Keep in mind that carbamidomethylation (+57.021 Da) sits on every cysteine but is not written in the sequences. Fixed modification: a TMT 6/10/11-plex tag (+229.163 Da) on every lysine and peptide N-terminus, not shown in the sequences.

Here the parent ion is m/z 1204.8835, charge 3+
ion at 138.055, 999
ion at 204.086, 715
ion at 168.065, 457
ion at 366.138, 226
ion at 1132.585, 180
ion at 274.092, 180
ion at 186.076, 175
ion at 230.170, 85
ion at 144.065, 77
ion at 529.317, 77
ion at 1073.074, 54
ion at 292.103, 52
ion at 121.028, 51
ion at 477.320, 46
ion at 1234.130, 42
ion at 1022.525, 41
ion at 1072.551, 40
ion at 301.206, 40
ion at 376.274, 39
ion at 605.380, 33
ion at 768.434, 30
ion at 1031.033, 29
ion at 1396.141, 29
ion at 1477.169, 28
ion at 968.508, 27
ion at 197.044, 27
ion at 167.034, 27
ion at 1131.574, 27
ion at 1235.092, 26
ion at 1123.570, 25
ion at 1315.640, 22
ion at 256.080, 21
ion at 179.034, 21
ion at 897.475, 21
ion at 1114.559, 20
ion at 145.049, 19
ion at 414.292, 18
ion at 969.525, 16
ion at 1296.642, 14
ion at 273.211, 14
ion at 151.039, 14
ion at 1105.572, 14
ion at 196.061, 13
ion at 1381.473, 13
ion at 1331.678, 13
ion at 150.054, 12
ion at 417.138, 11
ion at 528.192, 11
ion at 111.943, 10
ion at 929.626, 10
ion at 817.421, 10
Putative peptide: ALDNSSLYAEYQTK carrying about 1550 Da of N-glycan of unsettled composition, taking the precursor as the M+2 isotope peak (confidence 90%)
Explained peaks: 376.274: y1 +K, 477.320: y2 +T, 605.380: y3 +Q, 768.434: y4 +Y, 897.475: y5 +E, 968.508: y6 +A, 1131.574: y7 +Y, 1331.678: y9 +SL, 301.206: b1 +A, 414.292: b2 +L, 529.317: b3 +D, 817.421: b6 +NSS, 1114.559: y7-NH3, 273.211: a1, 138.055: HexNAc fragment oxonium, 144.065: HexNAc fragment oxonium, 168.065: HexNAc-2H2O oxonium, 186.076: HexNAc-H2O oxonium, 204.086: HexNAc oxonium, 366.138: HexHexNAc oxonium, 528.192: Hex2HexNAc oxonium, 1031.033: Y0²⁺, 1132.585: Y1²⁺, 1234.130: Y2²⁺, 230.170: tag ion

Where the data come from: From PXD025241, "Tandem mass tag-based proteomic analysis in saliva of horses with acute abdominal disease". Species of origin: Equus caballus. Sample details: material: saliva; mixed conditions: acute abdominal disease and healthy horses with pooled internal standard. Protease for the digest: trypsin. Recorded on Q Exactive Plus.